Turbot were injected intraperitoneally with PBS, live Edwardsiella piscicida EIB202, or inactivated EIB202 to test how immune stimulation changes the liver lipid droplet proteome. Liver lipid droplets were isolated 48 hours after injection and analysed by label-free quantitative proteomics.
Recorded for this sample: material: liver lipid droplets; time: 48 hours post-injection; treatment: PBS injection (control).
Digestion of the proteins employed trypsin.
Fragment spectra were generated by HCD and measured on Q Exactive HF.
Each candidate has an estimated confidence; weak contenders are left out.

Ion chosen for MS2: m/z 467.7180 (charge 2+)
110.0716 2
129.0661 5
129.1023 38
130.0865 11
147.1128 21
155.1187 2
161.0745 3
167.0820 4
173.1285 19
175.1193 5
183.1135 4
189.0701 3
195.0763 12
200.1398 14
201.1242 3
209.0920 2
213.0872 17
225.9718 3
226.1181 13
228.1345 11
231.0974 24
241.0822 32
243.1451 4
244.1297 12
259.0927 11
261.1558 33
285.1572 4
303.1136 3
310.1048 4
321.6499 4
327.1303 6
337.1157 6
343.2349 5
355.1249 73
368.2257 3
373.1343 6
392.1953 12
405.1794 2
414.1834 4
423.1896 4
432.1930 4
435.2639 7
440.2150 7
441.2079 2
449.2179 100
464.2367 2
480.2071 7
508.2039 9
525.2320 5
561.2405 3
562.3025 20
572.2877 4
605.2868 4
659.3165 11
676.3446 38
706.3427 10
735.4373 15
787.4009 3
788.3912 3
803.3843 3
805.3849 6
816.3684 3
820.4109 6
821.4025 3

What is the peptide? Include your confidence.
EENLGMNK
Reliability: near certain, 99%

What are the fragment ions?
449.22 (y4) | 355.12 (b3-18) | 676.34 (y6) | 129.10 (y1-18) | 261.16 (y2) | 241.08 (b2-18) | 231.10 (a2) | 147.11 (y1) | 562.30 (y5) | 200.14 (int NL-28) | 392.20 (y3) | 244.13 (y2-17) | 659.32 (y6-17) | 259.09 (b2) | 228.13 (int NL) | 130.09 (y1-17) | 373.13 (b3) | 805.38 (y7) | 525.23 (b5-18) | 432.19 (y4-17) | 285.16 (int NLG) | 243.15 (y2-18) | 303.11 (int GMN) | 161.07 (int GM-28) | 189.07 (int GM)

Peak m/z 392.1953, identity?
The ion at m/z 392.1953 is y3, corresponding to the last 3 residues (MNK), charge 1+.

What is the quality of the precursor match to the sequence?
We calculate m/z 467.7186, so the error is -1.2 ppm.

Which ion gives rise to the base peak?
It is y4 at m/z 449.2179: the last 4 residues (GMNK), charge 1+.

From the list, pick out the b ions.
b2 and b3.